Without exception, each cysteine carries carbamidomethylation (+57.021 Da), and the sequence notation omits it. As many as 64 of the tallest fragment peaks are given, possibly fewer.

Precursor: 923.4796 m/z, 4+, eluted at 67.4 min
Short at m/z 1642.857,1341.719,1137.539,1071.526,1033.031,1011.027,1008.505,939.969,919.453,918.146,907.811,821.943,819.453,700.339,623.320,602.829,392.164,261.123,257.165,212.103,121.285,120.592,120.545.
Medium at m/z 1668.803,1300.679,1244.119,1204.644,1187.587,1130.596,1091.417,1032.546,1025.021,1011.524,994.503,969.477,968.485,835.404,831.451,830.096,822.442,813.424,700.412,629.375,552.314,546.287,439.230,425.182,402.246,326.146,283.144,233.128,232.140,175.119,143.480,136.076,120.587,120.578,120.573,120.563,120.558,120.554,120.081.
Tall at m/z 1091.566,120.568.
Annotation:
- 175.119: y1+ +R
- 232.140: y2+ +G
- 402.246: y4+ +AV
- 629.375: y6+ +QV
- 700.412: y7+ +A
- 831.451: y8+ +M
- 994.503: y9+ +Y
- 1091.566: y10+ +P
- 546.287: y10++
- 1204.644: y11+ +L
- 602.829: y11++
- 1642.857: y15+
- 821.943: y15++
- 425.182: b3+ +YFN
- 1668.803: b16+
- 939.969: b18++ +PL
- 968.485: b19++ +G
- 1025.021: b20++ +I
- 1187.587: b23++ +PNN
- 1244.119: b24++ +L
- 1300.679: b25++ +L
- 813.424: y15-NH3++
- 283.144: a2+
- 212.103: int. NP
- 233.128: int. PY-CO
- 261.123: int. PY
- 326.146: int. PNN
- 392.164: int. PYM
- 439.230: int. IPNN
- 552.314: int. PNNLL
- 120.081: immonium F
- 136.076: immonium Y
- 822.442: y15++ 13C
Possible sequences:
* YFNPIGAHPSGLIGEDPLGIPNNLLPYMAQVAVGR (0.90)
Calculated monoisotopic mass: 3689.9028 Da | Explained intensity: 65% | Bond coverage: 15 of 34

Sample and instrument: Protease for the digest: trypsin. The instrument in this experiment was Orbitrap Ascend.